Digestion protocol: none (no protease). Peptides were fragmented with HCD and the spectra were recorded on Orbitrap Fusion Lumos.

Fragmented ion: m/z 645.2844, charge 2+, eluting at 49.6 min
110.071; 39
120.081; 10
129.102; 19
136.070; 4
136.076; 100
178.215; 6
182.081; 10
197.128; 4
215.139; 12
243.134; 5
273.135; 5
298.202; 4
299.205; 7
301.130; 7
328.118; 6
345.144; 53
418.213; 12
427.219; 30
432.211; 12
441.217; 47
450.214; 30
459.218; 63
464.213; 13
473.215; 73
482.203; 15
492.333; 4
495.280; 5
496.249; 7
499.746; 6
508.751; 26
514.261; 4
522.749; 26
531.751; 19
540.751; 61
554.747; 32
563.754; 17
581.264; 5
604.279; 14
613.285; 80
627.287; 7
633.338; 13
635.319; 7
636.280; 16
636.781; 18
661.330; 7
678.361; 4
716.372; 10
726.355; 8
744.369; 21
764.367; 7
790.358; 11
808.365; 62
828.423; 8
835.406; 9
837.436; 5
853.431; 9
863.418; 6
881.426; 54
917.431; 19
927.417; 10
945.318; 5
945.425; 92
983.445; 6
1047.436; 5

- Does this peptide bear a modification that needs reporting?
  Yes, the peptide bears oxidation on M6.

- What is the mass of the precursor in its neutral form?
  1288.554 Da = 2 × (m/z − 1.00728).

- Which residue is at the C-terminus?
  Y = tyrosine.

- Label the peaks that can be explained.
  Imm-Y: 136.076
b7: 945.425
precursor-CH4SO^2+: 613.285
b7^2+: 473.215
b6: 808.365
b7-CH4SO: 881.426
y2: 345.144
Imm-H: 110.071
b8^2+: 554.747
b6-CH4SO: 744.369
a7: 917.431
precursor-H2O^2+ iso1: 636.781
precursor-H2O^2+: 636.280
y3: 482.203
a5: 633.338
b7-H2O^2+: 464.213
a2: 215.139
b6-H2O: 790.358
b7-H2O: 927.417
Imm-F: 120.081
y1: 182.081
b4-H2O: 496.249
b5: 661.330
internal-HY: 301.130
y7: 1047.436
b2: 243.134
internal-HY-CO: 273.135
b4: 514.261

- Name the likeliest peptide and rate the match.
  ELDRFM[Oxidation]HYY
Confidence in the match: confident, 99%
Other contenders: -

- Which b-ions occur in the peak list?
  b2, b4, b5, b6, b7 and b8.

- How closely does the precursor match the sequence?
  Theoretical m/z = 645.2846, thus error = -0.3 ppm.

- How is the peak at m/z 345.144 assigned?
  m/z 345.144 = y2; the last 2 residues (YY), charge 1+.

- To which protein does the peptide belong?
  Ankyrin repeat and IBR domain-containing protein 1 (ANKIB1, Q9P2G1), residues 594 to 602.